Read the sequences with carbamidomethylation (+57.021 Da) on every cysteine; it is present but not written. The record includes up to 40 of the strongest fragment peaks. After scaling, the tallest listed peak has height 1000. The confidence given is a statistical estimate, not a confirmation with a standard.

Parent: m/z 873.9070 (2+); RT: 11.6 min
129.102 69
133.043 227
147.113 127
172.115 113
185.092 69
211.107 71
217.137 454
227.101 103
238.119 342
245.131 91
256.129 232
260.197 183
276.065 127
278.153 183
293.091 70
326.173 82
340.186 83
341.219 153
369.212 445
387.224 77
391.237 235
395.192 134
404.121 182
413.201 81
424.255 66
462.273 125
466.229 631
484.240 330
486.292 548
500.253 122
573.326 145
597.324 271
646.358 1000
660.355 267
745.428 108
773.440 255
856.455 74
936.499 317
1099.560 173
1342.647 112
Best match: MLCDQYYLSSPELK
Assignment confidence: 99%
Modified residues: only the fixed ones | Calculated monoisotopic mass: 1745.8004 Da | Mass error: -0.6 ppm | Intensity explained: 39% | Backbone bonds with an ion: 10 of 13 | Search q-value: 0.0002 | Observed mass: 1745.799 Da | Order not shown by the fragments: M1-L2, D4-Q5, P11-E12
Ion assignments: y1-H2O 129.102; C(cam) immonium 133.043; y1 147.113; a2 217.137; b2 245.131; y2 260.197; int(PEL) 340.186; y7(2+) 387.224; int(CDQ) 404.121; y4 486.292; y5 573.326; y6 660.355; y7 773.440; y8 936.499; y9 1099.560; y11 1342.647

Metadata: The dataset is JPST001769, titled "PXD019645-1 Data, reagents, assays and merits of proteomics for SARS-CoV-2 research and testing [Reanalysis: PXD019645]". Cell line proteomes, likely fractionated for deep coverage and in part stable isotope labelled; LC-MS/MS on Orbitrap Fusion Lumos; reprocessed with MaxQuant. Proteins were cut into peptides with trypsin. The instrument in this experiment was Orbitrap Fusion Lumos.